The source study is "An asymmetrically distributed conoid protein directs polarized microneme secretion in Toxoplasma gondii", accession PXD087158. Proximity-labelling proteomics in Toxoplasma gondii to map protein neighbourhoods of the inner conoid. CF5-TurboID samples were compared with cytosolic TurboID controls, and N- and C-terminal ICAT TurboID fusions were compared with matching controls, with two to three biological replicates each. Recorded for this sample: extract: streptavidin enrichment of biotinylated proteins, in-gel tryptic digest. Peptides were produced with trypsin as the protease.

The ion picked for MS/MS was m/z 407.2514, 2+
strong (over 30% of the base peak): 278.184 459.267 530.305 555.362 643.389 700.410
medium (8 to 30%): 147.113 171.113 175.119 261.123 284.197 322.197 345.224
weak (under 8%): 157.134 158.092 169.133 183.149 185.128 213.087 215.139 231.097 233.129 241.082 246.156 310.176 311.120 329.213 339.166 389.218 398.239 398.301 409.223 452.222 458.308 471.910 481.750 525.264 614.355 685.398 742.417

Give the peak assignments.
mz,ion
157.13,int. LA-CO
158.09,y(1)-NH3
171.11,b(2)
175.12,y(1)
185.13,int. LA
246.16,y(2)
284.20,b(3)
322.20,y(6)++
345.22,y(3)
398.24,int. LANV
459.27,y(4)
530.31,y(5)
643.39,y(6)
700.41,y(7)

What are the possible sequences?
LGLANVAR (99%)

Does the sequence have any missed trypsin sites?
No.

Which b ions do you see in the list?
b2 and b3.